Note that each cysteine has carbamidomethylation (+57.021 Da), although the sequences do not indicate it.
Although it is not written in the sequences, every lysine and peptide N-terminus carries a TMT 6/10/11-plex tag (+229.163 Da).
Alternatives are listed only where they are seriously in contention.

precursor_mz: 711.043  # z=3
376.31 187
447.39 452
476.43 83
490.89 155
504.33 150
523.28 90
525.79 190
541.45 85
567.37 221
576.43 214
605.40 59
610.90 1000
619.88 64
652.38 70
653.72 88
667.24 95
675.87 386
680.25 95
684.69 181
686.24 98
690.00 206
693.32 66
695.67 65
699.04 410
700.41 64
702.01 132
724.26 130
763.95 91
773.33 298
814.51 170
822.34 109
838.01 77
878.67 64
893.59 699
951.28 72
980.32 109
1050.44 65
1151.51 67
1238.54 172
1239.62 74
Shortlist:
#1 LATCFEVTSPEYQK	0.99
Share of listed intensity explained: 63%
Bond coverage: 8 of 13
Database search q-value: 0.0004
Protein: Alsin (Als2, Q920R0)
Position in protein: 848-861
Neutral mass: 2130.107 Da
Order not shown by the fragments: L1-F5, P10-E11
Peak assignments: b9-H2O++ 610.90, y5 893.59, y5++ 447.39, b8-H2O++ 567.37, b8++ 576.43, b7++ 525.79, y1 376.31, b9 1238.54, b12++ 814.51, y6++ 490.89, y2 504.33, y6 980.32, b5 822.34, y3 667.24, y7++ 541.45, b6++ 476.43, b9 M+1 1239.62, b6 951.28, b8 1151.51, b7 1050.44, b9++ 619.88, b13++ 878.67

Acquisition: Origin (species): Mus musculus. Protease for the digest: trypsin. The spectra were recorded with CID fragmentation. Fragment m/z values are accurate only to about 0.5.